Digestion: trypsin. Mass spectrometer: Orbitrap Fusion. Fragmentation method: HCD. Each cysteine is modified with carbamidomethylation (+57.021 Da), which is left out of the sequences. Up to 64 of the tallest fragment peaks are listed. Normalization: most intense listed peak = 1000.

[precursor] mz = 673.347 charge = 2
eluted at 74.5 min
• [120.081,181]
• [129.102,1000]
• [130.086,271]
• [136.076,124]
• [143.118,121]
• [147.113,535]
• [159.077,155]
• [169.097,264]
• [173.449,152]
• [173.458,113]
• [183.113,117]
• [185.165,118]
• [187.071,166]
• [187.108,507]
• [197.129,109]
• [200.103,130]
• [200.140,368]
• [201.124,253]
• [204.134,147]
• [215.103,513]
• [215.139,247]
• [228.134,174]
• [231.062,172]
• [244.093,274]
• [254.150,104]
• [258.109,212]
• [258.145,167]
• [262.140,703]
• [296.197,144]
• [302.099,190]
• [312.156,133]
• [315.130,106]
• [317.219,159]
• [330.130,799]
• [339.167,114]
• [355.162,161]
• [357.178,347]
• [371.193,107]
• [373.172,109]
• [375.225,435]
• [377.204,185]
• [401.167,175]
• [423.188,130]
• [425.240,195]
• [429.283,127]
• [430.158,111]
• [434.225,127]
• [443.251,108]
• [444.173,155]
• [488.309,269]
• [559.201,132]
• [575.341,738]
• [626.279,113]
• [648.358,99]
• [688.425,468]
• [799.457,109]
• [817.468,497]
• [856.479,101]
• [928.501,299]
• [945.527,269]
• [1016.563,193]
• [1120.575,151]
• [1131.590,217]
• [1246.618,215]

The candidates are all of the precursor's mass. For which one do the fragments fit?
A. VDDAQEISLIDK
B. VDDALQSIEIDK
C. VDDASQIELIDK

Answer: A

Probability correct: 99%
Matched peaks:
m/z 147.113: y1
m/z 262.140: y2
m/z 375.225: y3
m/z 488.309: y4
m/z 575.341: y5
m/z 688.425: y6
m/z 817.468: y7
m/z 945.527: y8
m/z 1016.563: y9
m/z 1131.590: y10
m/z 1246.618: y11
m/z 215.103: b2
m/z 330.130: b3
m/z 401.167: b4
m/z 129.102: y1-H2O
m/z 130.086: y1-NH3
m/z 799.457: y7-H2O
m/z 928.501: y8-NH3
m/z 187.108: a2
m/z 373.172: a4
m/z 159.077: internal DA-CO
m/z 183.113: internal IS-H2O
m/z 187.071: internal DA
m/z 200.103: internal AQ
m/z 201.124: internal IS
m/z 231.062: internal DD
m/z 258.109: internal QE
m/z 302.099: internal DDA
m/z 315.130: internal DAQ
m/z 371.193: internal QEI
m/z 430.158: internal DDAQ
m/z 443.251: internal EISL
m/z 444.173: internal DAQE